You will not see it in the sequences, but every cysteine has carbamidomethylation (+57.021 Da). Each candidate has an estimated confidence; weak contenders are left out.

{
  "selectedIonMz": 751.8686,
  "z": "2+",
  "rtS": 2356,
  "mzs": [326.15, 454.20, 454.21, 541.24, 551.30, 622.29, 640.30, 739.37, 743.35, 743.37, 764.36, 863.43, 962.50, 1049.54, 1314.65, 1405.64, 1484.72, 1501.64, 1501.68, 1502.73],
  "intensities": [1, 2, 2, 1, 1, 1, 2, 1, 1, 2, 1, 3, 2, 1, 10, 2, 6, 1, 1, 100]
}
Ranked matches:
1. STHQSVVTAMDAAGK, 90%
Mods: none
Formula: C61H103N19O23S
Calculated mass: 1501.7195 Da
Precursor error: +2.1 ppm
Intensity explained: 90%
Backbone bonds with an ion: 6 of 14
Observed mass: 1501.723 Da
Order not shown by the fragments: S1-T2, T8-K15
What each peak is:
b3: 326.15
b4: 454.20
b5: 541.24
b6-H2O: 622.29
b6: 640.30
b7: 739.37
precursor-NH3^2+: 743.35
y8: 764.36
y9: 863.43
y10: 962.50
y11: 1049.54
y13: 1314.65
precursor: 1502.73

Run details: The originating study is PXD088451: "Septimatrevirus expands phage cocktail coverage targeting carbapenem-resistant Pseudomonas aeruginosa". Digestion was done with trypsin. Analysis was carried out on timsTOF HT.